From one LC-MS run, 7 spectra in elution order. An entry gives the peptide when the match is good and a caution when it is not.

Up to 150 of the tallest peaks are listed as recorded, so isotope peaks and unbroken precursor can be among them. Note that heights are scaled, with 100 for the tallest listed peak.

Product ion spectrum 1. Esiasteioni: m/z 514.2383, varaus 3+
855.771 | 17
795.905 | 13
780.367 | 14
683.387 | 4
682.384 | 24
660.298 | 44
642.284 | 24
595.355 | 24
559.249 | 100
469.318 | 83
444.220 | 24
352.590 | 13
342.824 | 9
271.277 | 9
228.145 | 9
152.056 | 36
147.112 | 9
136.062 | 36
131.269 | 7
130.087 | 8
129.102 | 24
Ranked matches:
1) RASEDTTSGS[Phospho]PPKK - strong, 95%
Modified residues: phosphorylation on S10
Theoretical neutral mass: 1539.6930 Da
Mass error: +0.0 ppm
Protein match: Apoptosis inhibitor 5 (API5, Q9BZZ5)
Measured neutral mass: 1539.693 Da
Peak identities: b5 (559.249); y4 (469.318); b6 (660.298); y6-98 (595.355); b6-18 (642.284); y1-18 (129.102); y7-98 (682.384); b4 (444.220); y7 (780.367); b2 (228.145); y1 (147.112); y1-17 (130.087); y7-98+i (683.387)

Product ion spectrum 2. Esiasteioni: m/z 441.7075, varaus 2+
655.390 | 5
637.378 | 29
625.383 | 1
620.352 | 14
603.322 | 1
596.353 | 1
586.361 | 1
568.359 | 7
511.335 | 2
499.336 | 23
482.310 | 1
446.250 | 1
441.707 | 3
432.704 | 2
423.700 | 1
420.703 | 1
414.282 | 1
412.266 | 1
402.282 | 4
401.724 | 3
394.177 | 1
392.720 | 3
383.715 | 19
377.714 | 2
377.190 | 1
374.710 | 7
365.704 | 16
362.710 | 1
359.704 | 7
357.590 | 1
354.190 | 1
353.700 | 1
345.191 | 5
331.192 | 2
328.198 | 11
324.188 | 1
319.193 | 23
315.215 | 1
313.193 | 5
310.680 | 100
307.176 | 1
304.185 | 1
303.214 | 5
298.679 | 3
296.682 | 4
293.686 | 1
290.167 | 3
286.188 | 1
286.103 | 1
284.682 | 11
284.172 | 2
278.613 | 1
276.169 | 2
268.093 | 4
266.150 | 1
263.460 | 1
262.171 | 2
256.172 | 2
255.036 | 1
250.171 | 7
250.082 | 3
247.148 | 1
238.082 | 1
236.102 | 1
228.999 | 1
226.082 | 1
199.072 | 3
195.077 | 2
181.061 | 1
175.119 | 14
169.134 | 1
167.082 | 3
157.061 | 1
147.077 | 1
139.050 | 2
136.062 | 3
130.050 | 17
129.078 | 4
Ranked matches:
1) [Acetyl]-SSS[Phospho]PVKR - very strong, 99%
Modified residues: acetylation on the N-terminus and phosphorylation on S3
Theoretical neutral mass: 881.4008 Da
Mass error: -0.4 ppm
Protein match: Transaldolase (TALDO1, P37837)
Measured neutral mass: 881.400 Da
Peak identities: y4 (499.336); b1 (130.050); y1 (175.119); y5-98^2 (284.682); y6-98^2 (328.198); y5-98 (568.359); y4^2 (250.171); y2 (303.214); y6-98 (655.390); y3 (402.282); p-98^2 (392.720); p^2 (441.707); b2-18 (199.072); p-18^2 (432.704); y2-17 (286.188); b3-98 (286.103); y4-17 (482.310); y6^2 (377.190)

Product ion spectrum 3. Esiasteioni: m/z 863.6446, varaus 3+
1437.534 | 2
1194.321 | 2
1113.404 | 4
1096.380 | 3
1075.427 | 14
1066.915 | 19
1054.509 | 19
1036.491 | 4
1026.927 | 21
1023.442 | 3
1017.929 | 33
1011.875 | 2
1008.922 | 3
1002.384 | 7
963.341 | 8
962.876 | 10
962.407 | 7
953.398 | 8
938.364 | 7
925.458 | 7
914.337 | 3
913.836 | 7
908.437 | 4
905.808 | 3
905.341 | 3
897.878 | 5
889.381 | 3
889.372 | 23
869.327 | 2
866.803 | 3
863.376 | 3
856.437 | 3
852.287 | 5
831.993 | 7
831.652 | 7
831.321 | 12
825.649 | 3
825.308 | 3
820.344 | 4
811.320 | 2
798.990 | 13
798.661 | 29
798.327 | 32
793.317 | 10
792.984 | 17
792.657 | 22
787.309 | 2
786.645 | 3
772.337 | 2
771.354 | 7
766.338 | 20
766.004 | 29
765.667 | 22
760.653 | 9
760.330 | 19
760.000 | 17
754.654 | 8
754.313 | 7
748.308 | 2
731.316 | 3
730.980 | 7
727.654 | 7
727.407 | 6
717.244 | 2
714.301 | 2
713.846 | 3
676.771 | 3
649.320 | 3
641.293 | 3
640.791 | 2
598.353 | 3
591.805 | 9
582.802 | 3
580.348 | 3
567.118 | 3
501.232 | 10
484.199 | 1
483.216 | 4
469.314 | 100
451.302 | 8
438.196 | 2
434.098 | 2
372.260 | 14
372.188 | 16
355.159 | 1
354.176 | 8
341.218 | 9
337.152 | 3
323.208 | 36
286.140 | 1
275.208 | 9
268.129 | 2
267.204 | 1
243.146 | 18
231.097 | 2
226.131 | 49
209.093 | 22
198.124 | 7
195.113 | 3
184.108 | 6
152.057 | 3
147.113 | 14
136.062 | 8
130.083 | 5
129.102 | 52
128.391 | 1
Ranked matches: not identified
Measured neutral mass: 2587.912 Da

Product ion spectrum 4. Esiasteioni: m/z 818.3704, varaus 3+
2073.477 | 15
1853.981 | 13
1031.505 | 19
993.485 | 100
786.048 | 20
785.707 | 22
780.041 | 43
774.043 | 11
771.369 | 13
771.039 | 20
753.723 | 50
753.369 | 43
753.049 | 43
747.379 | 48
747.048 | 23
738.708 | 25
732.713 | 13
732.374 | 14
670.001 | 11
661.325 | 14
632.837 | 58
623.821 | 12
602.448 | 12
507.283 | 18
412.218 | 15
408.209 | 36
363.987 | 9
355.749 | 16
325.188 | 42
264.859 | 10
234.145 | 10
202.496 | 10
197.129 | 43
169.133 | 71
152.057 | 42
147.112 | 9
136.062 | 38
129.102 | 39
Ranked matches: no peptide assigned
Measured neutral mass: 2452.089 Da

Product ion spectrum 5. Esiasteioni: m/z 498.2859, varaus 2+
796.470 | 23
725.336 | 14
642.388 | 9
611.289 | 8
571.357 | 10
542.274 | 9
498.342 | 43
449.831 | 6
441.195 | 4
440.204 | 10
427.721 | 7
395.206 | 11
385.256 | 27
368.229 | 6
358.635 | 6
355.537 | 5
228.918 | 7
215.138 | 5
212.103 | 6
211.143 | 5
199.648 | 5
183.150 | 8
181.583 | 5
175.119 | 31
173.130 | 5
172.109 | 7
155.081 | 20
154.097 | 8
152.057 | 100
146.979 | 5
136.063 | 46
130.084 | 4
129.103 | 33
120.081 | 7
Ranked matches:
1) QAGPASVPLR - strong, 90%
Modified residues: none
Theoretical neutral mass: 994.5560 Da
Mass error: +1.3 ppm
Protein match: Protein disulfide-isomerase A3 (PDIA3, P30101)
Measured neutral mass: 994.557 Da
Peak identities: y1 (175.119); y3 (385.256); y8 (796.470); y5 (571.357); y6 (642.388); a2 (172.109); y3-17 (368.229)

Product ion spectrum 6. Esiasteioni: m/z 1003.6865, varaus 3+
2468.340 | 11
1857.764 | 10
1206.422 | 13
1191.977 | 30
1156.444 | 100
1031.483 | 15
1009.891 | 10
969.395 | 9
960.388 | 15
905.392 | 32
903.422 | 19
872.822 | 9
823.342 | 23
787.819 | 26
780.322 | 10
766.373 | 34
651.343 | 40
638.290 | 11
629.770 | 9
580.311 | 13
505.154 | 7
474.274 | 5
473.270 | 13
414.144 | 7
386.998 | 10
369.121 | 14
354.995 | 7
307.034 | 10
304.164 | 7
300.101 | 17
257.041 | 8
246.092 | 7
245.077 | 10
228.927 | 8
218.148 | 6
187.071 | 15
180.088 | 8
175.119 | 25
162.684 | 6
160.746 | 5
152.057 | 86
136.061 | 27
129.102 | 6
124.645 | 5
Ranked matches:
1) EGMNPS[Phospho]YDEYADS[Phospho]DEDQHDAYLER - moderate, 65%
2) EGMNPSY[Phospho]DEYADS[Phospho]DEDQHDAYLER - very weak, 30%
Protein match: FACT complex subunit SSRP1 (SSRP1, Q08945)
Measured neutral mass: 3008.038 Da
Peak identities under the best match: y5 (651.343); y6 (766.373); y13-98^2 (787.819); y1 (175.119); y14-98^2 (823.342); y7 (903.422); b3-18 (300.101); y8 (1031.483); b2 (187.071); y4 (580.311); y10^2 (638.290); y10-17^2 (629.770); y16-98^2 (969.395); b4-18 (414.144); y2 (304.164)

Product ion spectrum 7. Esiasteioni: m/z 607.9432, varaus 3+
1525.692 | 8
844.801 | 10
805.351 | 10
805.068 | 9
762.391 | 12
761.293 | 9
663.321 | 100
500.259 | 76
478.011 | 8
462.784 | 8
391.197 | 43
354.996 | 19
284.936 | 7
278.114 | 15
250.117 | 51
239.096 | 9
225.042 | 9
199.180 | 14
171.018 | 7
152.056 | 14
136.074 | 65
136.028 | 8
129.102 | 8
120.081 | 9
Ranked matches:
1) NYILDQTNVYGS[Phospho]AQR - strong, 90%
Modified residues: phosphorylation on S12
Theoretical neutral mass: 1820.8094 Da
Mass error: -0.9 ppm
Protein match: Heterogeneous nuclear ribonucleoprotein U-like protein 1 (HNRNPUL1, Q9BUJ2)
Measured neutral mass: 1820.808 Da
Peak identities: y6-98 (663.321); y5-98 (500.259); immonium Y (136.074); a2 (250.117); b3 (391.197); b2 (278.114); y7-98 (762.391); y6 (761.293)

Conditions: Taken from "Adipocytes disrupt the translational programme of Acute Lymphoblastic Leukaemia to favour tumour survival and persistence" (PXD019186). In terms of species, the sample is from Homo sapiens. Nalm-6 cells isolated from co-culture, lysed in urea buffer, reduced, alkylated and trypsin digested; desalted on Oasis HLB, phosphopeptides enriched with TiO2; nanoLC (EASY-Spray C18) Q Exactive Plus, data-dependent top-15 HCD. Recorded for this sample: strain: Nalm-6; material: leukaemia cells isolated from co-culture; health: acute lymphoblastic leukaemia; medium: RPMI 1640 with 10% FBS; extract: phosphopeptides (TiO2 enrichment). The protein sample was treated with trypsin for digestion.